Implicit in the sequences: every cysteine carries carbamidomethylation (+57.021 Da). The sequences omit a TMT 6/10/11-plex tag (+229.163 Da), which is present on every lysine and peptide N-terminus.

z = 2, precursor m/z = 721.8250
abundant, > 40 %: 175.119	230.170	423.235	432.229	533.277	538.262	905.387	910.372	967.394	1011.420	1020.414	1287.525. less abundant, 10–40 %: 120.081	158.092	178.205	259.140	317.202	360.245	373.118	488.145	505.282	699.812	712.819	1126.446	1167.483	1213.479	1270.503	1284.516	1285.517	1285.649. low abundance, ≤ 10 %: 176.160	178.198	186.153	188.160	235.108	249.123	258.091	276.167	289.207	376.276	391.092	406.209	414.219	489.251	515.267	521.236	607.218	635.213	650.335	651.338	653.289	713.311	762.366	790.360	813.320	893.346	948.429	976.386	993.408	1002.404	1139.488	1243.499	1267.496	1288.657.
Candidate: SDTPCDDFTR
Confidence in the match: very strong
Not ruled out: none
Mods: only the fixed ones
Theoretical neutral mass: 1441.6346 Da
Mass error: +0.6 ppm
Share of listed intensity explained: 75%
Source protein: Progranulin (Grn, P28798)
Location: 360-369
Species: Mus musculus
Ion assignments: {"imm. F": 120.081, "y1-NH3": 158.092, "y1": 175.119, "tag ion": 230.170, "int FT": 249.123, "int PC": 258.091, "y2-NH3": 259.140, "y2": 276.167, "a1": 289.207, "b1": 317.202, "int PCD": 373.118, "int CDD": 391.092, "y3-NH3": 406.209, "b2-H2O": 414.219, "y3": 423.235, "b2": 432.229, "int PCDD": 488.145, "a3": 505.282, "b3-H2O": 515.267, "y4-NH3": 521.236, "b3": 533.277, "y4": 538.262, "int PCDDF": 635.213, "y5": 653.289, "precursor-H2O^2": 712.819, "precursor-NH3^2": 713.311, "a5": 762.366, "b5": 790.360, "y6": 813.320, "y7-NH3": 893.346, "b6": 905.387, "y7": 910.372, "y8-H2O": 993.408, "b7-H2O": 1002.404, "y8": 1011.420, "b7": 1020.414, "y9": 1126.446, "a8": 1139.488, "b8": 1167.483}

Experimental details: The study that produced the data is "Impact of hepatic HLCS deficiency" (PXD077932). The sample originates from Mus musculus. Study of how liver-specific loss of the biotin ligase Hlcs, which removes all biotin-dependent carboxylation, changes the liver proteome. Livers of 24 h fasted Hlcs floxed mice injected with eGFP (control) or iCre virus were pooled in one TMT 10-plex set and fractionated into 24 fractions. Sample conditions: run type: fraction series; material: liver; genotype: Hlcs floxed; time: 24 h fasted; tmt mix: eGFP-injected control and iCre-injected Hlcs liver knockout; fraction: 15. The protease used was trypsin. MS2 spectra: HCD, acquired on Orbitrap Fusion Lumos.